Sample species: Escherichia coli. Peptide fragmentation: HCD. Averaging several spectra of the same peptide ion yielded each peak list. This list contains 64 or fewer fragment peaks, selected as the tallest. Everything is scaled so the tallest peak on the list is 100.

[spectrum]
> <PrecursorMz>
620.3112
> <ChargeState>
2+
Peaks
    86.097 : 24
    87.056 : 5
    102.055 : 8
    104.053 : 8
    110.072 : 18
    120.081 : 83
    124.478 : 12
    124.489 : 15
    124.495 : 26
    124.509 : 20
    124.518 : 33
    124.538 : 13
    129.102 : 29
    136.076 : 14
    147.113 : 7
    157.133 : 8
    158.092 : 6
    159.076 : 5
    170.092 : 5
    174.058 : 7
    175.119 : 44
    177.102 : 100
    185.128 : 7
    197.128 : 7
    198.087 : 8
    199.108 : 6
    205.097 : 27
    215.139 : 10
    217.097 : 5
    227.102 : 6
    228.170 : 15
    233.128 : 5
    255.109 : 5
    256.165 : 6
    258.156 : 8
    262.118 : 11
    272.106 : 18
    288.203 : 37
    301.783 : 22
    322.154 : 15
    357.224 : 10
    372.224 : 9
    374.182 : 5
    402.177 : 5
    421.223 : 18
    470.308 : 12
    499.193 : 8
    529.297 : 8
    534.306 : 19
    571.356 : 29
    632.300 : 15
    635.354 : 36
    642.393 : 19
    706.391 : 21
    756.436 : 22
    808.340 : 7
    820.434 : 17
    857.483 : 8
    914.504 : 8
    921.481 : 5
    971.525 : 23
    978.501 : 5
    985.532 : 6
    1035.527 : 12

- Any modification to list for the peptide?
  Yes. On the peptide: oxidation on M11.

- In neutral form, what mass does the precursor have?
  First m/z − 1.00728, then × 2: 1238.608 Da.

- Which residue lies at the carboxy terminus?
  Arginine, written R.

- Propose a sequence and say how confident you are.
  {"GFGGTNATLVM(+15.99)R": "99%"}

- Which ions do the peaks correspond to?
  86.097  immonium L/I
87.056  immonium N
104.053  immonium M
120.081  immonium F
158.092  y1-NH3
159.076  int GT
175.119  y1
177.102  a2
197.128  int TL-H2O
205.097  b2
215.139  int TL
258.156  y2-CH4SO
262.118  b3
322.154  y2
357.224  y3-CH4SO
402.177  b5-H2O
421.223  y3
470.308  y4-CH4SO
534.306  y4
571.356  y5-CH4SO
635.354  y5
642.393  y6-CH4SO
706.391  y6
756.436  y7-CH4SO
820.434  y7
857.483  y8-CH4SO
914.504  y9-CH4SO
921.481  y8
971.525  y10-CH4SO
978.501  y9
1035.527  y10

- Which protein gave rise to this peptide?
  3-oxoacyl-[acyl-carrier-protein] synthase 1 (fabB, P0A953), residues 391 to 402.

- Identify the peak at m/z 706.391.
  Peak at m/z 706.391, assigned y6: the last 6 residues (ATLVMR), charge 1+.

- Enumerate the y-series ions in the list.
  y1, y2, y3, y4, y5, y6, y7, y8, y9 and y10.

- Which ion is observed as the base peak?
  mz=177.102; ion=a2; description=the first 2 residues (GF), charge 1+, minus CO